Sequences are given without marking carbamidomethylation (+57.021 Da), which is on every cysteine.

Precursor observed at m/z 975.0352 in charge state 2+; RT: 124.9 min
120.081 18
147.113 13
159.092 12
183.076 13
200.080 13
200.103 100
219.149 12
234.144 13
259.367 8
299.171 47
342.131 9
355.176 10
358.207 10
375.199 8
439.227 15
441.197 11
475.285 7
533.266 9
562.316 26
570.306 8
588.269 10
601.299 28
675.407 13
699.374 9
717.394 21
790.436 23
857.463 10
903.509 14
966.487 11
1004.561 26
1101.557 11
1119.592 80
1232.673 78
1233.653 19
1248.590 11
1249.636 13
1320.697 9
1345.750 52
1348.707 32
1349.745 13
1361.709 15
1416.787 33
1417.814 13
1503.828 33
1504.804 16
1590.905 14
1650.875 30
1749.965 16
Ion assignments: 200.103 (b2), 1119.592 (y10), 1232.673 (y11), 1345.750 (y12), 299.171 (b3), 1503.828 (y14), 1416.787 (y13), 1650.875 (y15), 1004.561 (y9), 562.316 (y5), 790.436 (y7), 717.394 (b7), 120.081 (Imm-F), 1749.965 (y16), 903.509 (y8), 675.407 (y6), 147.113 (y1), 183.076 (b2-NH3), 234.144 (y2), 1101.557 (y10-H2O), 533.266 (b5), 699.374 (b7-H2O), 375.199 (internal QVF), 475.285 (y4)
Assignment: AQVFSALIDTIDLSQLSK
Confidence: almost certain
Modifications: none; Formula: C87H145N21O29; Monoisotopic mass: 1948.0517 Da; Share of listed intensity explained: 68%; Observed mass: 1948.056 Da; Order not fixed by the main ion series: A1-Q2, Q15-L16

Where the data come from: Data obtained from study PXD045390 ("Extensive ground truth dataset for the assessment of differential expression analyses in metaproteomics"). The proteins had been digested by trypsin. Data were collected with HCD fragmentation on Orbitrap Exploris 480.